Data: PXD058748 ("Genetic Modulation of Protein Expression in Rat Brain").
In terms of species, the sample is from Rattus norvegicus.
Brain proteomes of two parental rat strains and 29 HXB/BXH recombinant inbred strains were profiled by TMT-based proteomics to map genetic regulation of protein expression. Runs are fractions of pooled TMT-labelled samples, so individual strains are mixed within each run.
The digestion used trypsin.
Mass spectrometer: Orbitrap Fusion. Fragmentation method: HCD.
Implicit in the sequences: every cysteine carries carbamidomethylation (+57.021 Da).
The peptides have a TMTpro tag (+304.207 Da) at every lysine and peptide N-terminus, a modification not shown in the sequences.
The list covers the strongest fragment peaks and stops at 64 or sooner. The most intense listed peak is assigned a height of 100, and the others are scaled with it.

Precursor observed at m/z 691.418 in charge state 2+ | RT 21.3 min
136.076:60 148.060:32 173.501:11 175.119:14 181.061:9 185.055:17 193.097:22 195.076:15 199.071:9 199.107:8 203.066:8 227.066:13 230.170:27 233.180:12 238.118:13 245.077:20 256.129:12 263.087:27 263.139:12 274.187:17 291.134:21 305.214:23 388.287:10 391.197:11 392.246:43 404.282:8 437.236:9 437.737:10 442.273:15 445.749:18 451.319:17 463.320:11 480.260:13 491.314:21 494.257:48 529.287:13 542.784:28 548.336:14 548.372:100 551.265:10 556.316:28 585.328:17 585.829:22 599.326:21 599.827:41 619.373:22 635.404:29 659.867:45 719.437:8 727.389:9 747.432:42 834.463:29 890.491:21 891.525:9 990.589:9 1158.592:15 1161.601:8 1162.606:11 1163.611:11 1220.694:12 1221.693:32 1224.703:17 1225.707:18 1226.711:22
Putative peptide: SVGAQSPK
Certainty: firm, 99%
Not ruled out: none
PTMs: only the fixed ones
Elemental formula: C48[13C]14H106N12[15N]4O18
Share of listed intensity explained: 29%
Source protein: Nucleolar and coiled-body phosphoprotein 1 (Nolc1, P41777)
Organism: Rattus norvegicus
Neutral mass: 1380.821 Da
Order taken from the database: none
Peak identities: intact tag 305.21, b(1) 392.25, y(1) 451.32, a(2) 463.32, b(2) 491.31, b(3) 548.34, y(2) 548.37, b(4) 619.37, y(3) 635.40, a(5) 719.44, b(5) 747.43, b(6) 834.46, y(6) 891.53, y(7) 990.59